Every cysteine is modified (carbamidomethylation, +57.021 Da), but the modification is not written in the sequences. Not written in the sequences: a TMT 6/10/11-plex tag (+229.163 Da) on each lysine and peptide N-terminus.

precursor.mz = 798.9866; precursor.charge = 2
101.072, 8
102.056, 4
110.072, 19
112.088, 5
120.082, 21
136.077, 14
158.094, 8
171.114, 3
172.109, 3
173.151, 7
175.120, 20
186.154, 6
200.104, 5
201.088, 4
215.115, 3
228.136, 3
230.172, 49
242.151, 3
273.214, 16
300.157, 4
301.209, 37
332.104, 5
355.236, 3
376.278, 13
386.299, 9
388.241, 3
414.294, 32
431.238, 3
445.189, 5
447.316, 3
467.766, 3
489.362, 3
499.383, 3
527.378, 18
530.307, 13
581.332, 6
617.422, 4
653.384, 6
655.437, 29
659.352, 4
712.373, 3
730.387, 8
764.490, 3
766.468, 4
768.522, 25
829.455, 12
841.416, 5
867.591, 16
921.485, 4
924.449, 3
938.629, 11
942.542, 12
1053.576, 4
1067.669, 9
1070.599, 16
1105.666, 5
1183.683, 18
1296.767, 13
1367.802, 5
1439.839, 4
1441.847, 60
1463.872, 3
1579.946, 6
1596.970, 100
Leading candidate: ALLQLVAEVQAGR
Chance of being right: 0.99
Other candidates: nothing close
Chemical formula: C68[13C]4H126N19[15N]O20; Theoretical neutral mass: 1595.9562 Da; Precursor mass error: +1.5 ppm; Bonds covered: 10 of 12; Residues whose order the peaks leave open: Q10-G12
Peak assignments:
101.07: Q immonium
102.06: E immonium
112.09: R-17 immonium
158.09: y1-17
171.11: int(VA)
172.11: int(QA-28)
175.12: y1
200.10: int(QA)
201.09: int(AE)
215.12: y2-17
228.14: int(VQ)
230.17: intact tag
242.15: int(LQ)
273.21: a1
300.16: int(VAE)
301.21: b1
355.24: int(LLQ)
386.30: a2
414.29: b2
431.24: y4
499.38: a3
527.38: b3
530.31: y5
655.44: b4
659.35: y6
712.37: y7-18
730.39: y7
768.52: b5
829.46: y8
867.59: b6
938.63: b7
942.54: y9
1053.58: y10-17
1067.67: b8
1070.60: y10
1183.68: y11
1296.77: y12
1596.97: prec

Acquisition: organism=Cupriavidus necator H16. Sample conditions: strain: H16; material: cells. Digestion was done with trypsin. Measurements were performed with Q Exactive as the instrument. The software merged each recognised isotope cluster into one peak at charge 1.